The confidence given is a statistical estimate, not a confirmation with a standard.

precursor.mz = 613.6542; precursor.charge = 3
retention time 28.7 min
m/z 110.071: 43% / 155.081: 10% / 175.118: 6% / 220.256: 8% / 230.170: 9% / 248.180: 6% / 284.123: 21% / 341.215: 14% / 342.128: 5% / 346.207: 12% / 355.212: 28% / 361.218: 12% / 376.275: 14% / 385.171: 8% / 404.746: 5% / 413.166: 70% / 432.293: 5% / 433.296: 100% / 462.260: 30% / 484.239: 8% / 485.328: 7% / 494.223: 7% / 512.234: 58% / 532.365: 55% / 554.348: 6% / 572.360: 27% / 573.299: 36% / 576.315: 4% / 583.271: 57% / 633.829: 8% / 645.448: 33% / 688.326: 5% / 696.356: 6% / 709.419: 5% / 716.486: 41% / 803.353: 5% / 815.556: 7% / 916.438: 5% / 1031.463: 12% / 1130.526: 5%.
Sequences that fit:
1. [+229.1629]-AALSHVDLDDPDSVR (confident)
Modified residues: a TMT 6/10/11-plex tag on the N-terminus; Share of listed intensity explained: 34%; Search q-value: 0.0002; Order taken from the database: A1-L3, P11-D12, S13-V14
Peak assignments: 110.071 imm. H | 573.299 y5+ | 462.260 b7++ | 355.212 b5++ | 572.360 b4+ | 1031.463 y9+ | 361.218 y3+ | 346.207 b5-H2O++ | 230.170 tag ion | 633.829 b10++ | 485.328 b3+ | 554.348 b4-H2O+ | 175.118 y1+ | 688.326 y6+ | 404.746 b6++ | 916.438 y8+ | 709.419 b5+ | 803.353 y7+ | 1130.526 y10+ | 576.315 b9++

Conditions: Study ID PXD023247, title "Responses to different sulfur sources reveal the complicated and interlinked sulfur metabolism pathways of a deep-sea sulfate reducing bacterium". Organism of origin: Oceanidesulfovibrio marinus. Experimental condition: run type: fraction series; strain: CS1; material: cells. Peptides were generated by digestion with trypsin. Recorded with HCD fragmentation (instrument: Q Exactive Plus).